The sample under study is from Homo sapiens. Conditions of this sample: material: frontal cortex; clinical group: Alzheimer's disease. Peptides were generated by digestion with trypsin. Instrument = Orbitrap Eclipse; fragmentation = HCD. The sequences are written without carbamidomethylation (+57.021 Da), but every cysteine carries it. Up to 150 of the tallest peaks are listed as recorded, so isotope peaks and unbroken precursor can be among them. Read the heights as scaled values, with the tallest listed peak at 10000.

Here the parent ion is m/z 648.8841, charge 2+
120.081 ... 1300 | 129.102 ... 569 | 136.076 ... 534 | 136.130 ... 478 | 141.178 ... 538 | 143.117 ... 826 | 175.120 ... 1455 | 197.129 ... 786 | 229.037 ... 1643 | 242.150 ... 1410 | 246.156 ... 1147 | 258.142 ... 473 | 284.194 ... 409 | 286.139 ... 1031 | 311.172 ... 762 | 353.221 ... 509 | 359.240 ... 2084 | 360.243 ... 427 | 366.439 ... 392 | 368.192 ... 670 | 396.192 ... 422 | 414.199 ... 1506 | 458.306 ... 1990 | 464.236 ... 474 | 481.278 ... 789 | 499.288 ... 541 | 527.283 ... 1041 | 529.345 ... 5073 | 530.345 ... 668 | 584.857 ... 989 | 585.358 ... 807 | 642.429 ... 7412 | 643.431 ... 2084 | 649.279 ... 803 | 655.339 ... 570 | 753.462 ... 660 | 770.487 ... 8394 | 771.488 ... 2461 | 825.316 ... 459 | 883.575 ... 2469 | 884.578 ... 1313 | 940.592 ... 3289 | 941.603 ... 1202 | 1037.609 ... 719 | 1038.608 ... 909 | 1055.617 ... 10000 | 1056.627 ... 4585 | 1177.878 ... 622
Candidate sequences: {"AGLN(deam)GLQLAVLAR": "99%"}
Calculated monoisotopic mass: 1295.7561 Da; Intensity explained: 82%; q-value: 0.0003; Precursor neutral mass: 1295.754 Da; Order not shown by the fragments: A1-G2
Fragment ions: 175.120 y1, 242.150 b3, 246.156 y2, 286.139 internal GLN(deam), 359.240 y3, 360.243 y3 iso1, 396.192 b5-H2O, 414.199 b5, 458.306 y4, 499.288 a6, 527.283 b6, 529.345 y5, 530.345 y5 iso1, 584.857 y11^2, 585.358 y11^2 iso1, 642.429 y6, 643.431 y6 iso1, 655.339 b7, 753.462 y7-NH3, 770.487 y7, 771.488 y7 iso1, 883.575 y8, 884.578 y8 iso1, 940.592 y9, 941.603 y9 iso1, 1055.617 y10, 1056.627 y10 iso1